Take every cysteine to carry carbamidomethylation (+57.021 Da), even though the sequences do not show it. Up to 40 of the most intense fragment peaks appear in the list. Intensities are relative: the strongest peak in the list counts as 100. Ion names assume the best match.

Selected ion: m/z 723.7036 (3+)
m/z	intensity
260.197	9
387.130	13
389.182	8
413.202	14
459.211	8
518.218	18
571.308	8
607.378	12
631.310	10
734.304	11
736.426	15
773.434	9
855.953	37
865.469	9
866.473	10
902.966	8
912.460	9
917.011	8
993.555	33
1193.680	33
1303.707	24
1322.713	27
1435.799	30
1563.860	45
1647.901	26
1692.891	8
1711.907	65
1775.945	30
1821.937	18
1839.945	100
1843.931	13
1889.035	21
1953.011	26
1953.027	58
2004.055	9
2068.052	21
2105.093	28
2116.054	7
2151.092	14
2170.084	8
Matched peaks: y2 +LK 260.20, y5 +LAY 607.38, y6 +E 736.43, y7 +E 865.47, y8 +K 993.56, y10 +SL 1193.68, y11 +E 1322.71, y12 +I 1435.80, y13 +Q 1563.86, y14^2+ +M(+15.99) 855.95, y15 +E 1839.95, y16 +L 1953.03, y17 +D 2068.05, b4 459.21, b6 +M(+15.99)Q 734.30, y13-H2O^2+ 773.43, y14-H2O 1692.89, y15-CH4SO 1775.95, y15-H2O 1821.94, y16-CH4SO 1889.04, y17-CH4SO 2004.06, y7 M+1 866.47
Likeliest peptide: TDLEM(+15.99)QIESLKEELAYLK 99%
PTMs: oxidation on M5 | Monoisotopic mass: 2168.0923 Da | Intensity explained: 64% | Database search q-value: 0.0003 | Protein: Keratin, type I cytoskeletal 19 (Krt19, P19001) | Location: 201-218 | Protein's organism: Mus musculus | Order taken from the database: S9-L10, L14-Y16, L17-K18

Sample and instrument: Material from Mus musculus was analysed. Sample details: material: sperm from caudal epididymis; time: 8 weeks old; multiplexed genotypes: Tmem232 knockout and wild type. Protein digestion was performed with trypsin. Which instrument? timsTOF Pro. Fragment m/z values are singly charged equivalents where a charge could be assigned, and as recorded otherwise.